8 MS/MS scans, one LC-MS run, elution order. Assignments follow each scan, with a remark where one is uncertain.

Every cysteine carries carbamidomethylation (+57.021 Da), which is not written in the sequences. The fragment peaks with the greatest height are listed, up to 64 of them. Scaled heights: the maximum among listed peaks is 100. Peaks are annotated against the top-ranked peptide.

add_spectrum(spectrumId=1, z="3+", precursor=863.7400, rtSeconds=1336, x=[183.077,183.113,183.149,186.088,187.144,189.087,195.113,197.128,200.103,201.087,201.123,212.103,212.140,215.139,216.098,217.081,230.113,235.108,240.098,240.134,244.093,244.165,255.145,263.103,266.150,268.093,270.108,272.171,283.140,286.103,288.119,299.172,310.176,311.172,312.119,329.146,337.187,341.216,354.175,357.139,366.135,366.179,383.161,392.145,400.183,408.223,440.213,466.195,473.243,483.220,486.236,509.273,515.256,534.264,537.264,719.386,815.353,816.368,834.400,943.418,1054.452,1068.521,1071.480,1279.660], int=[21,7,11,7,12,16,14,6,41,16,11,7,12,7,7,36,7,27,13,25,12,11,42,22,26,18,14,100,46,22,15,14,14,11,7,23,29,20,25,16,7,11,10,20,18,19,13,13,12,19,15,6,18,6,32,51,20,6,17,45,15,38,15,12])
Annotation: b2-17 183.08; int. GAG 186.09; b2 200.10; int. PAA 240.13; y2-17 255.15; int. PPA 266.15; y2 272.17; int. PGQ 283.14; int. PAAA 311.17; b3-17 312.12; b3 329.15; int. PPAA 337.19; int. APGQ 354.18; b4 400.18; int. PPAAA 408.22; int. PAAAE 440.21; int. PGQAE 483.22; y4 515.26; int. PPAAAE 537.26; y9 943.42; y10-17 1054.45; y10 1071.48
Sequence: AQEAPGQAEPPAAAEVQGAGNENEPR as its M+1 isotope
Match confidence: 90%
Elemental formula: C106H166N34O42

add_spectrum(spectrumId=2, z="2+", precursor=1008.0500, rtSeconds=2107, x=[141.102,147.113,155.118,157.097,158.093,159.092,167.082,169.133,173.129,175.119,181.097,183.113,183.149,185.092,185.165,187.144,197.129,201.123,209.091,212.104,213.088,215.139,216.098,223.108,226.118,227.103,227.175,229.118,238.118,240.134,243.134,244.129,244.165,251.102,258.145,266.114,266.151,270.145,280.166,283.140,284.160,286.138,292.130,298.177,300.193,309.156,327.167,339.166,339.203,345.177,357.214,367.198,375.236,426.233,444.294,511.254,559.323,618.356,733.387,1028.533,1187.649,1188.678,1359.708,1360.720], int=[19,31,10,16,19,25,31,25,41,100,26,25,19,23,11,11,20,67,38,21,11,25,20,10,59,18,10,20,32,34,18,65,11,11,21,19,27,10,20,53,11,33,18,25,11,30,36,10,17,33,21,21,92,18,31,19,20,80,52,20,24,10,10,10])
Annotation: y1-17 158.09; y1 175.12; b2-18 226.12; b2-17 227.10; b2 244.13; int. LGD 286.14; int. TVV 300.19; b3-18 327.17; b3 345.18; y3 375.24; b4-18 426.23; y5 618.36; y6 733.39; y12 1359.71; y12 13C 1360.72
Sequence: DKTVVLGDLLIDDKDTVR
Match confidence: 90%
Elemental formula: C87H151N23O31

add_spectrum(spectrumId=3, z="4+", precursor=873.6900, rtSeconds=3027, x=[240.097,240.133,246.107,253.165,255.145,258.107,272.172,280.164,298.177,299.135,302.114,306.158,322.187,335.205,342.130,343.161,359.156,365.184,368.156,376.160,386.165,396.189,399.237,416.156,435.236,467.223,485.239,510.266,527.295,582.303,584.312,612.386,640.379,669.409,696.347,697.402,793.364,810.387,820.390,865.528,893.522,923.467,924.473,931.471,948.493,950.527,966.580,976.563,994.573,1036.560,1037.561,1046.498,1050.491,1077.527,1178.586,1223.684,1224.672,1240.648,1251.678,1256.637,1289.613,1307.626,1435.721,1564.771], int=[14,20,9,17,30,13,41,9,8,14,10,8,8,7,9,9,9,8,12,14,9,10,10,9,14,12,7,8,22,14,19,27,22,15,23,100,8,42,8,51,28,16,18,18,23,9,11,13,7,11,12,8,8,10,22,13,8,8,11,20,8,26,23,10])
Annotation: b2-17 253.17; b4-18^2 255.15; int. PVT-18 280.16; int. PVT 298.18; int. DNL 343.16; int. TQE 359.16; y3 365.18; b3 399.24; int. WDN 416.16; b4-17 510.27; b4 527.30; a5 612.39; b5 640.38; a6 669.41; b6 697.40; a8 865.53; b8 893.52; y8-17 931.47; y8 948.49; a9 966.58; b9-18 976.56; b9 994.57; y9 1077.53; y10 1178.59; a11 1223.68; b11 1251.68; y11-18 1289.61; y11 1307.63; y12 1435.72; y13 1564.77
Sequence: LREQLGPVTQEFWDNLEKETEGLRQEMSK as its M+1 isotope
Match confidence: 90%
Elemental formula: C151H240N42O51S

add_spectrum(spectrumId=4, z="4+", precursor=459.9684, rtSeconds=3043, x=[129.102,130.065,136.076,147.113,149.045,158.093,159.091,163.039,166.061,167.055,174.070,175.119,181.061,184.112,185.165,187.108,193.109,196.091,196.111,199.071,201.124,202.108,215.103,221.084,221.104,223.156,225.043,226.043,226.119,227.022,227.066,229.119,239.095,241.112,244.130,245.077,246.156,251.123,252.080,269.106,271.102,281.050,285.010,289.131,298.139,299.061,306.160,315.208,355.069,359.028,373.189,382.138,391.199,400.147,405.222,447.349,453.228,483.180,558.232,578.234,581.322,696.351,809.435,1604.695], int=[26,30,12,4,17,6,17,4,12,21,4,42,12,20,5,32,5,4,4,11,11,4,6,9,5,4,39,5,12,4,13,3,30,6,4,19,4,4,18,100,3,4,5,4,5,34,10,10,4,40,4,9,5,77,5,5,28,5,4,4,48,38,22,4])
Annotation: y1-17 158.09; imm W 159.09; y1 175.12; int. DV-28 187.11; int. VE-28 201.12; int. DV 215.10; int. ED-18 227.07; int. VE 229.12; a2 241.11; int. DK 244.13; int. ED 245.08; b2 269.11; y2-17 289.13; y2 306.16; b3-18 382.14; int. DKF 391.20; b3 400.15; y6^2 405.22; y3 453.23; y4 581.32; y5 696.35; y6 809.44
Sequence: MHMWVEDVLDKFMR
Match confidence: 99%
Elemental formula: C82H125N21O21S3

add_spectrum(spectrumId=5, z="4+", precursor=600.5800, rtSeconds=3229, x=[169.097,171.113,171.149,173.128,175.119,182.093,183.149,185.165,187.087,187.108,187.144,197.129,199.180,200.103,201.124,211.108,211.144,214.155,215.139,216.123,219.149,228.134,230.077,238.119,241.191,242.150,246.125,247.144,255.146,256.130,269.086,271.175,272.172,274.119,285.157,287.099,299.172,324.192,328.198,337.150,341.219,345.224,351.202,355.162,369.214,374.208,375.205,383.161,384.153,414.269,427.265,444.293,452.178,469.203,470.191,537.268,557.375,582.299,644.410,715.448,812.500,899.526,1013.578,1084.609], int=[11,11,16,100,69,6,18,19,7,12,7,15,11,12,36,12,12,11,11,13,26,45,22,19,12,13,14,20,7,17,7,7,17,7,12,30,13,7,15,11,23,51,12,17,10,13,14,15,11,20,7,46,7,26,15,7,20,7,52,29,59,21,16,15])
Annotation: int. PA 169.10; int. GI 171.11; a2 173.13; y1 175.12; int. QA 200.10; b2 201.12; int. FV-28 219.15; int. VQ 228.13; int. DN 230.08; int. SPA-18 238.12; int. FV 247.14; int. SPA 256.13; y2-17 271.18; int. NGI 285.16; int. DNG 287.10; int. VQA 299.17; y3-17 328.20; int. LVQ 341.22; y3 345.22; int. PASL 369.21; y4-17 427.27; y4 444.29; b5-18 469.20; b5-17 470.19; y5 557.38; y6 644.41; y7 715.45; y8 812.50; y9 899.53; y10 1013.58; y11 1084.61
Sequence: SIDNGIFVQ(deam)LVQANSPASLVGLR
Match confidence: 30%
Alternative assignments: SIDNGIFVQLVQANSPASLVGLR as its M+1 isotope, probability 25%; SIDNGIFVQLVQ(deam)ANSPASLVGLR, probability 20%; SIDN(deam)GIFVQLVQANSPASLVGLR, probability 20%

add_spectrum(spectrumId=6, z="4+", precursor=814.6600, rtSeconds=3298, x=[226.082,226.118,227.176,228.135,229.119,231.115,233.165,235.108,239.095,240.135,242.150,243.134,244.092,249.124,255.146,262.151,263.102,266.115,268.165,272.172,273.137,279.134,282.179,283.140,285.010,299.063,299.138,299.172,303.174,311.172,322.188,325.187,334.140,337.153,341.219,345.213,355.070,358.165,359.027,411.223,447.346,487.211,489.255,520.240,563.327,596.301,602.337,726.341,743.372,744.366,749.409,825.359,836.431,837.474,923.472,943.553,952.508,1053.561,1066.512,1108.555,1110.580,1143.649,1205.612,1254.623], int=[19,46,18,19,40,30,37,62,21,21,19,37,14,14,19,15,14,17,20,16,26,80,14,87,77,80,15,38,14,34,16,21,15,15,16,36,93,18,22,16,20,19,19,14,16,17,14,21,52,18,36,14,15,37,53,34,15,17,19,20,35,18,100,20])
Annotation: a3 255.15; b3-17 266.12; int. PAL 282.18; b3 283.14; y2 303.17; int. PALE 411.22; y3 489.26; int. EDKF 520.24; b6 596.30; y4 602.34; b7-17 726.34; b7 743.37; y5 749.41; y6 836.43; y7 923.47; y9 1108.56; y10 1205.61
Sequence: NPALEAFLAQFSQLEDKFPGQSSFLWQR as its M+1 isotope
Match confidence: 55%
Alternative assignments: NPALEAFLAQ(deam)FSQLEDKFPGQSSFLWQR, probability 20%; NPALEAFLAQFSQ(deam)LEDKFPGQSSFLWQR, probability 15%

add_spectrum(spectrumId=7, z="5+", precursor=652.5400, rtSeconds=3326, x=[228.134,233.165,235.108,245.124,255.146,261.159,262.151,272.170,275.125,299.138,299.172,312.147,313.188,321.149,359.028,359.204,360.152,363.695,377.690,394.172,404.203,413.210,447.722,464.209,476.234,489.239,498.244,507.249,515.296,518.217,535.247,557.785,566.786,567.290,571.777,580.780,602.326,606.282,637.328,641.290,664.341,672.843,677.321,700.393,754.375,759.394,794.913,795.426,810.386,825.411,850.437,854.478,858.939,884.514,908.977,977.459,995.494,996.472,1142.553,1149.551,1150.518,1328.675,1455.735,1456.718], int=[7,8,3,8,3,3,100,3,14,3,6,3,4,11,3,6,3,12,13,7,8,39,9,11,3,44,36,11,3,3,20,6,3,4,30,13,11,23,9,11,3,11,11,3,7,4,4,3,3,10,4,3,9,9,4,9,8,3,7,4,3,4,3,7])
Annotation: int. VQ 228.13; int. FI-28 233.17; y2-17 245.12; int. FI 261.16; y2 262.15; b2 275.13; int. VQA 299.17; b5-18^2 312.15; int. QIA 313.19; b5^2 321.15; y3-17 360.15; b6^2 377.69; b3-18 394.17; b7-18^2 404.20; b7^2 413.21; b8-18^2 447.72; y4 464.21; b9-18^2 498.24; b9^2 507.25; y5-17 518.22; y5 535.25; b10-18^2 571.78; b10^2 580.78; y6 606.28; b11^2 637.33; b5 641.29; b12^2 672.84; y7 677.32; b6 754.38; y15^2 759.39; y16^2 794.91; b7 825.41; y17-17^2 850.44; y17^2 858.94; b9-17 996.47; b10-18 1142.55
Sequence: HHHTQIASTFIAVVQAIVRTAGGWAAASDSR
Match confidence: 99%
Elemental formula: C143H224N46O42

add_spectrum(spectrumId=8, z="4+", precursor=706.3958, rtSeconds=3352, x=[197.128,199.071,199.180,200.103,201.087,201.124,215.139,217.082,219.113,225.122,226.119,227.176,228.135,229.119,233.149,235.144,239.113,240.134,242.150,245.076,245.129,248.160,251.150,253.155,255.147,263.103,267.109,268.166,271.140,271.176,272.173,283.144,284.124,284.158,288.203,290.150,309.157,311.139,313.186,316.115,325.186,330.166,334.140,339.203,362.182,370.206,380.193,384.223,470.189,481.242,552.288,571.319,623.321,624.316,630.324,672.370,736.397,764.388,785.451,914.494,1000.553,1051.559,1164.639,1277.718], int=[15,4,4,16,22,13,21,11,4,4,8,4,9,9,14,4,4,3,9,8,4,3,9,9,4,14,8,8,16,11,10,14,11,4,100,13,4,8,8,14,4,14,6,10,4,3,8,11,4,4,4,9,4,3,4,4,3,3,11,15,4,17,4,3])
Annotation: int. AGA 200.10; int. GAV 228.14; int. VAA 242.15; int. AAQ 271.14; y2-17 271.18; int. PAD 284.12; y2 288.20; b3 290.15; int. AQL 313.19; int. LHE-18 362.18; int. VAAQ 370.21; int. LHE 380.19; y7-18^2 384.22; int. AFYV 481.24; b5 552.29; y5 571.32; b6 623.32; y6 672.37; y7 785.45; y8 914.49; y9 1051.56; y10 1164.64; y11 1277.72
Sequence: AAFYVAAQLLGAVAGAALLHEITPADIR
Match confidence: 90%
Elemental formula: C130H208N34O36

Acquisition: Species of origin: Homo sapiens. The study asks whether protein cargo in exosomes stays ubiquitylated, by profiling the proteome and ubiquitylation sites of human urinary exosomes. Exosome proteins were fractionated and analysed as a total proteome. Ubiquitin-remnant peptides were enriched by immunoprecipitation to map ubiquitylation sites and linkage types. Urinary exosomes isolated from human urine; proteins digested, peptides fractionated for deep proteome analysis; ubiquitin-remnant (K-GG) peptides enriched by immunoprecipitation; LC-MS/MS on Q Exactive. Recorded for this sample: material: urinary exosomes. The proteins underwent trypsin digestion. The data were collected using HCD fragmentation.